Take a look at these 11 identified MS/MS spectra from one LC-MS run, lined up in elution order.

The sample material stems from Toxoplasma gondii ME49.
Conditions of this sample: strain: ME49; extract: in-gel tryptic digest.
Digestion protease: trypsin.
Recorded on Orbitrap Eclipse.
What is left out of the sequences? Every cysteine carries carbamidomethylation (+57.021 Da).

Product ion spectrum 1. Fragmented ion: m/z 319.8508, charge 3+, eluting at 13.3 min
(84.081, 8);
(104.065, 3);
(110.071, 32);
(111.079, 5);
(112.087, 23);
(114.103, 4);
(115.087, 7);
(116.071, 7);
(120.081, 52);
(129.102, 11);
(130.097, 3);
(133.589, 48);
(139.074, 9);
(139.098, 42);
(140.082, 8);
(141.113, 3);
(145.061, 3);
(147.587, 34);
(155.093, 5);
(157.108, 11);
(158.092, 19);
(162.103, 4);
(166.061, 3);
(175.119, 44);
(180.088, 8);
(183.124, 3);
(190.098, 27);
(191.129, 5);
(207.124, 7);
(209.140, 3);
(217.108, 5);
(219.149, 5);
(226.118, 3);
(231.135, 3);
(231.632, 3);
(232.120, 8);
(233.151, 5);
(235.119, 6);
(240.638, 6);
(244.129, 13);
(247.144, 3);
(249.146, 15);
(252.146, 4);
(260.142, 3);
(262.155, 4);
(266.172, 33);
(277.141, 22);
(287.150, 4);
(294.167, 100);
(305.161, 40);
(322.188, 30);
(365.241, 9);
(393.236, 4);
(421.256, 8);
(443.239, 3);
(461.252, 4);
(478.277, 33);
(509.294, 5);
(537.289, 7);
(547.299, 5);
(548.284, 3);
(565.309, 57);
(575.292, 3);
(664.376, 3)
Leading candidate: RHVSGVFR, probability 99%
PTMs: none
Monoisotopic mass: 956.5304 Da
Cleavages seen: 6 of 7
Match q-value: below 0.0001
Protein's organism: Toxoplasma gondii
Assignments: 110.07 imm H; 112.09 imm R-NH3; 120.08 imm F; 139.07 b2-NH3^2; 145.06 int SG; 147.59 b2^2; 157.11 y1-H2O; 158.09 y1-NH3; 175.12 y1; 219.15 int VF-CO; 226.12 int VSG-H2O; 231.63 b4-H2O^2; 240.64 b4^2; 244.13 int VSG; 247.14 int VF; 260.14 b5-H2O^2; 266.17 a2; 277.14 b2-NH3; 294.17 b2; 305.16 y2-NH3; 322.19 y2; 365.24 a3; 393.24 b3; 421.26 y3; 461.25 y4-NH3; 478.28 y4; 509.29 a5; 537.29 b5; 547.30 y5-H2O; 548.28 y5-NH3; 565.31 y5; 664.38 y6

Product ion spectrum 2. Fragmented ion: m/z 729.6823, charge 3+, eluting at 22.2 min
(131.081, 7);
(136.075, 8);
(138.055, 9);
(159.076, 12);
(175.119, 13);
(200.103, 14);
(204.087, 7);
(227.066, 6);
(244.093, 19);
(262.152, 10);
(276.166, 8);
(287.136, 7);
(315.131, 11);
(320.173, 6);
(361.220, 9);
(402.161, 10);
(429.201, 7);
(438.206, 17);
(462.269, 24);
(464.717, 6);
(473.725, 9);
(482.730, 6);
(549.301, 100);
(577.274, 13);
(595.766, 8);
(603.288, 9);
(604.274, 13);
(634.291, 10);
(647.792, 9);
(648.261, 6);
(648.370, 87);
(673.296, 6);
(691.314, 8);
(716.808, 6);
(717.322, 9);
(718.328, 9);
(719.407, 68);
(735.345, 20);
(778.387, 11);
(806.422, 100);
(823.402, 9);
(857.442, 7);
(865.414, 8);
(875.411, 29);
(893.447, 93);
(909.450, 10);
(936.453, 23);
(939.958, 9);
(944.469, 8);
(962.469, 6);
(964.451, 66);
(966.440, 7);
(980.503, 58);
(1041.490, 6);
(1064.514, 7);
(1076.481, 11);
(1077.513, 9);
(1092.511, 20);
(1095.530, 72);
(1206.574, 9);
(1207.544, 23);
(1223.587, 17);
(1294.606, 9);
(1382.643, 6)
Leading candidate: YREQGTASAQDSSSAVSTVSR, probability 99%
PTMs: none
Monoisotopic mass: 2186.0200 Da
Cleavages seen: 15 of 20
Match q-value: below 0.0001
Protein's organism: Toxoplasma gondii
Assignments: 131.08 int GT-CO; 136.08 imm Y; 159.08 int GT; 175.12 y1; 200.10 int AQ; 244.09 int QD; 262.15 y2; 287.14 int QGT; 315.13 int EQG; 320.17 b2; 361.22 y3; 402.16 int SAQD; 438.21 b8-H2O^2; 462.27 y4; 473.73 b9-H2O^2; 482.73 b9^2; 549.30 y5; 577.27 b4; 595.77 b11-NH3^2; 603.29 y12-H2O^2; 604.27 b11^2; 634.29 b5; 647.79 b12^2; 648.37 y6; 719.41 y7; 735.35 b6; 875.41 b8-H2O; 936.45 a9; 964.45 b9; 980.50 y10; 1064.51 a10; 1077.51 y11-H2O; 1092.51 b10; 1095.53 y11; 1206.57 y12-NH3; 1207.54 b11; 1223.59 y12

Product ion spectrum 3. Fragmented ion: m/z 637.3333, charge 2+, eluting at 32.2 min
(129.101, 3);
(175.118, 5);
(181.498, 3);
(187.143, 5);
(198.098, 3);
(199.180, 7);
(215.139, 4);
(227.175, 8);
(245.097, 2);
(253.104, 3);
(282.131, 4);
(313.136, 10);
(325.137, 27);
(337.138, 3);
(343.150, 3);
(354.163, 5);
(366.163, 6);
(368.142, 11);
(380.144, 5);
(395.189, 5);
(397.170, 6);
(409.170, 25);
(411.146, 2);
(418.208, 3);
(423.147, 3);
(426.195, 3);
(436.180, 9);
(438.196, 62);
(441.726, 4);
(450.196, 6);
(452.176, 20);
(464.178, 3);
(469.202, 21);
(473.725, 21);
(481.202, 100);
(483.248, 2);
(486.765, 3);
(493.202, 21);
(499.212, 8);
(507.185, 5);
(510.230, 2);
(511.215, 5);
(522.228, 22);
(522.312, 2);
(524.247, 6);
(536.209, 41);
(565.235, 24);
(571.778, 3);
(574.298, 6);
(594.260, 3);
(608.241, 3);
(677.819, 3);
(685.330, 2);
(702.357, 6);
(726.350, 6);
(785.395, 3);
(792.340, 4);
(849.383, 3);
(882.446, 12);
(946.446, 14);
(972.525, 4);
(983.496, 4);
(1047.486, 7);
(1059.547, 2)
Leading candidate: ILTPM[+15.9949]QGVEGGR, probability 90%
PTMs: oxidation on M5
Monoisotopic mass: 1272.6496 Da
Cleavages seen: 7 of 11
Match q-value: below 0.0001
Protein's organism: Toxoplasma gondii
Assignments: 175.12 y1; 199.18 a2; 227.18 b2; 418.21 y4; 441.73 y9-CH4SO^2; 473.73 y9^2; 524.25 y10^2; 571.78 y11-H2O^2; 574.30 y6; 685.33 y7-NH3; 702.36 y7; 785.40 y8-CH4SO; 849.38 y8; 882.45 y9-CH4SO; 946.45 y9; 983.50 y10-CH4SO; 1047.49 y10

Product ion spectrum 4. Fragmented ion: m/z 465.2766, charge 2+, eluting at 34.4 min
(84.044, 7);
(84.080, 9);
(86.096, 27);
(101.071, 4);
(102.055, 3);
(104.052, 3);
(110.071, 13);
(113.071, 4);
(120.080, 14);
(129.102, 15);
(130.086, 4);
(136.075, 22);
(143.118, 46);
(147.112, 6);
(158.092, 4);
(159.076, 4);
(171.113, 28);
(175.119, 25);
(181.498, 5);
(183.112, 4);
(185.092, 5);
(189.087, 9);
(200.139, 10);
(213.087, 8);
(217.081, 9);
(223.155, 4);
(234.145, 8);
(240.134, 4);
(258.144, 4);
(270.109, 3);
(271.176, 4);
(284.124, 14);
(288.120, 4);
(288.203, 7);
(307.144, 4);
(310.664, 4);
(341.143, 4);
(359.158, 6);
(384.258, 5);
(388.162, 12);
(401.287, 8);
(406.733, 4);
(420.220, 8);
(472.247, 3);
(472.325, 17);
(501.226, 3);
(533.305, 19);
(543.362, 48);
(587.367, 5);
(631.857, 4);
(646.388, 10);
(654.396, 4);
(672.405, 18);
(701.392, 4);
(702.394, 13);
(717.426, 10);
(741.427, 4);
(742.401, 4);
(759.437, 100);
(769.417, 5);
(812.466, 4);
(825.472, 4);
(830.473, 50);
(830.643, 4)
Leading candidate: VASEAALLR, probability 99%
PTMs: none
Monoisotopic mass: 928.5342 Da
Cleavages seen: 8 of 8
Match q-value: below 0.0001
Protein's organism: Toxoplasma gondii
Assignments: 84.04 imm E-H2O; 86.10 imm L/I; 102.06 imm E; 143.12 a2; 158.09 y1-NH3; 159.08 int AS; 171.11 b2; 175.12 y1; 189.09 int SE-CO; 217.08 int SE; 240.13 b3-H2O; 258.14 b3; 270.11 int ASE-H2O; 271.18 y2-NH3; 288.12 int ASE; 288.20 y2; 359.16 int ASEA; 384.26 y3-NH3; 401.29 y3; 406.73 y8-H2O^2; 472.33 y4; 543.36 y5; 654.40 y6-H2O; 672.41 y6; 741.43 y7-H2O; 759.44 y7; 812.47 y8-H2O; 830.47 y8

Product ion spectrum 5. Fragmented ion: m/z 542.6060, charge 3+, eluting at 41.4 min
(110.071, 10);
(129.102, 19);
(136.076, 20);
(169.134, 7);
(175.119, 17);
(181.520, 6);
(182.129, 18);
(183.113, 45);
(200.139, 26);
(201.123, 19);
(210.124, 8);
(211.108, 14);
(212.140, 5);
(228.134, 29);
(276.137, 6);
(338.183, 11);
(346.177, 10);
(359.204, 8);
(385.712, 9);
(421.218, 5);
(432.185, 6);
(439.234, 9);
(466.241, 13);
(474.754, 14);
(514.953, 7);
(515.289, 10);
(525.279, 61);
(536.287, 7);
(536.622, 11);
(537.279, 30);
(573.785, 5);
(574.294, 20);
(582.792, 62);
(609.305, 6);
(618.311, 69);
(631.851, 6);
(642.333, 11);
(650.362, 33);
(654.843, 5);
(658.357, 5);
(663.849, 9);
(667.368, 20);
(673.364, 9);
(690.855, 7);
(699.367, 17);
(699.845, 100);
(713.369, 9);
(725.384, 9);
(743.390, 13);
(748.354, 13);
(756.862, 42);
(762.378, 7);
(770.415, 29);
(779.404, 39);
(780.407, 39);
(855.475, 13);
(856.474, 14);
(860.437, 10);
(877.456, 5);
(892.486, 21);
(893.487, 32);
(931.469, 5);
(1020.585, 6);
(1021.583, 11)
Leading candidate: LNYADTAFASGRPSR, probability 99%
PTMs: none
Monoisotopic mass: 1624.7958 Da
Cleavages seen: 9 of 14
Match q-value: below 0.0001
Protein's organism: Toxoplasma gondii
Assignments: 136.08 imm Y; 175.12 y1; 200.14 a2; 210.12 b2-H2O; 211.11 b2-NH3; 228.13 b2; 359.20 y3; 439.23 y8^2; 466.24 y9-NH3^2; 474.75 y9^2; 525.28 y10^2; 573.79 y11-H2O^2; 582.79 y11^2; 609.31 y12-H2O^2; 618.31 y12^2; 642.33 y6-NH3; 699.85 y13^2; 713.37 y7-NH3; 748.35 y14-NH3^2; 756.86 y14^2; 860.44 y8-NH3; 877.46 y8; 931.47 y9-NH3
Looks chimeric with: QVAGTM[+15.9949]KLELAQYR [z=3] - 338.18 y2; 537.28 y4; 650.36 y5; 779.40 y6; 892.49 y7; 1020.59 y8

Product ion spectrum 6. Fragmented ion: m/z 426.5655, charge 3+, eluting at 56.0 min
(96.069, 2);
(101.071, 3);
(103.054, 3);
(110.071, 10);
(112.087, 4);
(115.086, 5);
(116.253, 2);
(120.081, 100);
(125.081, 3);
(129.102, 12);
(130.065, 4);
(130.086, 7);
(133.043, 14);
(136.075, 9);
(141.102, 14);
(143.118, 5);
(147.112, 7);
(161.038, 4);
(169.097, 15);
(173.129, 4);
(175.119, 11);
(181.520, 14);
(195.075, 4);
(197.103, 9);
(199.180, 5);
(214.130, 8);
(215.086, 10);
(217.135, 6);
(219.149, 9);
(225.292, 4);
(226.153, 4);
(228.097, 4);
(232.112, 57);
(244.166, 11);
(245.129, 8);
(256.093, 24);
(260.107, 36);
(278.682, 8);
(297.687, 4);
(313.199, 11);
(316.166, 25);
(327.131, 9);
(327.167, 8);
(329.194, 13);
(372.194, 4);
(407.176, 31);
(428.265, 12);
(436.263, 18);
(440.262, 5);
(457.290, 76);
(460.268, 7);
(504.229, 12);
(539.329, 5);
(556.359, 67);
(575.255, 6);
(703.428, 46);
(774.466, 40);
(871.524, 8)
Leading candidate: CVFPAFVGRPK, probability 99%
PTMs: only the fixed ones
Monoisotopic mass: 1276.6750 Da
Cleavages seen: 8 of 10
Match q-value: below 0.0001
Protein's organism: Toxoplasma gondii
Assignments: 112.09 imm R-NH3; 120.08 imm F; 129.10 y1-H2O; 130.09 y1-NH3; 133.04 a1; 141.10 int PA-CO; 147.11 y1; 169.10 int PA; 214.13 int GR; 217.14 int FP-CO; 226.15 y2-H2O; 232.11 a2; 244.17 y2; 245.13 int FP; 260.11 b2; 278.68 y5^2; 313.20 int VGR; 316.17 int FPA; 407.18 b3; 436.26 y8^2; 440.26 y4-NH3; 457.29 y4; 460.27 int FVGR; 504.23 b4; 539.33 y5-NH3; 556.36 y5; 703.43 y6; 774.47 y7; 871.52 y8

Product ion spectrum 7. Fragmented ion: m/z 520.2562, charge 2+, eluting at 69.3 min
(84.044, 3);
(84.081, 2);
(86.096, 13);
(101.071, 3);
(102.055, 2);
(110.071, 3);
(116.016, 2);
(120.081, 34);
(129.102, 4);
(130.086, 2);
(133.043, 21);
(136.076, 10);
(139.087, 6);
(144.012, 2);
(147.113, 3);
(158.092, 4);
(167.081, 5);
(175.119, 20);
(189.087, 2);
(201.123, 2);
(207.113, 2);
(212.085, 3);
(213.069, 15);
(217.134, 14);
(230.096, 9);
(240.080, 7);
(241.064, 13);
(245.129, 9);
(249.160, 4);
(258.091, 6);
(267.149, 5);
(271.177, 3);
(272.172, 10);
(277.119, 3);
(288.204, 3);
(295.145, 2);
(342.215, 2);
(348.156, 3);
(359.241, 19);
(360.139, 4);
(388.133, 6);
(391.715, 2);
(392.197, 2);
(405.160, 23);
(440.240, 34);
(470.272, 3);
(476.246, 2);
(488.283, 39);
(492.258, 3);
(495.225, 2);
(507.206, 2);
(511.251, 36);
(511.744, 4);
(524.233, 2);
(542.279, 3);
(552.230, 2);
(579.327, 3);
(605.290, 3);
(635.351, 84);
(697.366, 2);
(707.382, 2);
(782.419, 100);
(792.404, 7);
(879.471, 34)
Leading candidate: CPFFEALR, probability 99%
PTMs: only the fixed ones
Monoisotopic mass: 1038.4957 Da
Cleavages seen: 7 of 7
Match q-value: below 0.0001
Protein's organism: Toxoplasma gondii
Assignments: 84.04 imm E-H2O; 86.10 imm L/I; 102.06 imm E; 120.08 imm F; 133.04 a1; 158.09 y1-NH3; 175.12 y1; 217.13 int PF-CO; 230.10 a2; 240.08 b2-H2O; 245.13 int PF; 258.09 b2; 267.15 int FF-CO; 271.18 y2-NH3; 277.12 int FE; 288.20 y2; 295.15 int FF; 342.22 y3-NH3; 348.16 int FEA; 359.24 y3; 391.72 y6^2; 392.20 int PFF; 405.16 b3; 440.24 y7^2; 470.27 y4-H2O; 488.28 y4; 495.23 int FFEA; 511.25 p-H2O^2; 511.74 p-NH3^2; 524.23 a4; 552.23 b4; 635.35 y5; 782.42 y6; 879.47 y7

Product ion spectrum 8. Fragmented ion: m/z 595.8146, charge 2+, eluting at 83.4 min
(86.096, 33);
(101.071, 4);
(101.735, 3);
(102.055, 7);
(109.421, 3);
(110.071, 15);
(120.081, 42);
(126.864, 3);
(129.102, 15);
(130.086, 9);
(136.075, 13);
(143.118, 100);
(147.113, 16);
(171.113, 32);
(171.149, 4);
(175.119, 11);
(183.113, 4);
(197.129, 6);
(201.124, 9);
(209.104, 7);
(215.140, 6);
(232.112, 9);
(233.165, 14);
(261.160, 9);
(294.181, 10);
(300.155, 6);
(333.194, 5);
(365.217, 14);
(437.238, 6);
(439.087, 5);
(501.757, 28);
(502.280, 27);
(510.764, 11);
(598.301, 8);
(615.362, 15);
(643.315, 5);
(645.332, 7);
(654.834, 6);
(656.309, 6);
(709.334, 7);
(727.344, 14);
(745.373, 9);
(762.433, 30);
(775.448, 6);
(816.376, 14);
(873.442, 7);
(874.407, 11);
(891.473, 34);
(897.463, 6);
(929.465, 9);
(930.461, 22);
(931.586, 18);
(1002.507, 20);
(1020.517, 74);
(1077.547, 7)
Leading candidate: GIEEFLHAFK, probability 99%
PTMs: none
Monoisotopic mass: 1189.6132 Da
Cleavages seen: 8 of 9
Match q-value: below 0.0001
Protein's organism: Toxoplasma gondii
Assignments: 86.10 imm L/I; 102.06 imm E; 110.07 imm H; 120.08 imm F; 129.10 y1-H2O; 130.09 y1-NH3; 143.12 a2; 147.11 y1; 171.11 b2; 209.10 int HA; 233.17 int FL-CO; 261.16 int FL; 294.18 y2; 300.16 b3; 365.22 y3; 437.24 y7-H2O^2; 501.76 y8-H2O^2; 502.28 y4; 510.76 y8^2; 615.36 y5; 762.43 y6; 891.47 y7; 1002.51 y8-H2O; 1020.52 y8

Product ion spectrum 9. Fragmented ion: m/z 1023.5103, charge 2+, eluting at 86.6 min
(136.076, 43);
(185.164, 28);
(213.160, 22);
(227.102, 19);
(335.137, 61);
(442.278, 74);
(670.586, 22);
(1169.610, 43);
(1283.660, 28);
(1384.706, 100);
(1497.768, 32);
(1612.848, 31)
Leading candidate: NGYVDITNGEVEDVVPLGR, probability 90%
PTMs: none
Monoisotopic mass: 2045.0065 Da
Cleavages seen: 7 of 18
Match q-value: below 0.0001
Protein's organism: Toxoplasma gondii
Assignments: 136.08 imm Y; 335.14 b3; 442.28 y4; 1169.61 y11; 1283.66 y12; 1384.71 y13; 1497.77 y14; 1612.85 y15

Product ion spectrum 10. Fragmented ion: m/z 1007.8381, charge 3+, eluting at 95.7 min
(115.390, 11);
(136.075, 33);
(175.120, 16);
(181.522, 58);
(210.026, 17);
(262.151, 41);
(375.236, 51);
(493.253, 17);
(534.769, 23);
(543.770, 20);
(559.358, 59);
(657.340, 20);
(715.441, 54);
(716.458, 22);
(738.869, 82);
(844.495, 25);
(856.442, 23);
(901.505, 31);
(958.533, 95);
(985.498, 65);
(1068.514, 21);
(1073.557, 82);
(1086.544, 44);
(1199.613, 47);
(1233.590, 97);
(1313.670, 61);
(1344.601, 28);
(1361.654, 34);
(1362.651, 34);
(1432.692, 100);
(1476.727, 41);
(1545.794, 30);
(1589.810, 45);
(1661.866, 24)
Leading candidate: RAQLNCLETLNYLAQCDGGEGVAILSR, probability 99%
PTMs: only the fixed ones
Monoisotopic mass: 3020.4808 Da
Cleavages seen: 18 of 26
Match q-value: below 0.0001
Protein's organism: Toxoplasma gondii
Assignments: 136.08 imm Y; 175.12 y1; 262.15 y2; 375.24 y3; 493.25 b8^2; 534.77 b9-H2O^2; 543.77 b9^2; 559.36 y5; 657.34 b11^2; 715.44 y7; 738.87 b12^2; 844.50 y8; 856.44 b7; 901.51 y9; 958.53 y10; 985.50 b8; 1068.51 b9-H2O; 1073.56 y11; 1086.54 b9; 1199.61 b10; 1233.59 y12; 1313.67 b11; 1344.60 y13-NH3; 1361.65 y13; 1362.65 y13+i; 1432.69 y14; 1476.73 b12; 1545.79 y15; 1589.81 b13

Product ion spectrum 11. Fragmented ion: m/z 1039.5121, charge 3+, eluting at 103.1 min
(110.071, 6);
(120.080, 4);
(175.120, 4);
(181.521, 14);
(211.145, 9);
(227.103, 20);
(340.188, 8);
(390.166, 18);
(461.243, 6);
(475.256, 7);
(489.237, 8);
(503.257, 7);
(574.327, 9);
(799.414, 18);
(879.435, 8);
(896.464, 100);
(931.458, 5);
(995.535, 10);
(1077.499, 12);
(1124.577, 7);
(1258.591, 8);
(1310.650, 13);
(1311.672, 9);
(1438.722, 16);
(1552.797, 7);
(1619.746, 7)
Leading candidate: LPEYVAGTYYAAEHIQWEVPPPPFEGR, probability 90%
PTMs: none
Monoisotopic mass: 3115.5080 Da
Cleavages seen: 10 of 26
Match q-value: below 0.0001
Protein's organism: Toxoplasma gondii
Assignments: 110.07 imm H; 120.08 imm F; 175.12 y1; 211.15 b2; 227.10 int PE; 340.19 b3; 390.17 int PEY; 475.26 a4; 489.24 int PEYV; 503.26 b4; 799.41 y7; 879.44 y8-NH3; 896.46 y8; 995.54 y9; 1124.58 y10; 1310.65 y11; 1438.72 y12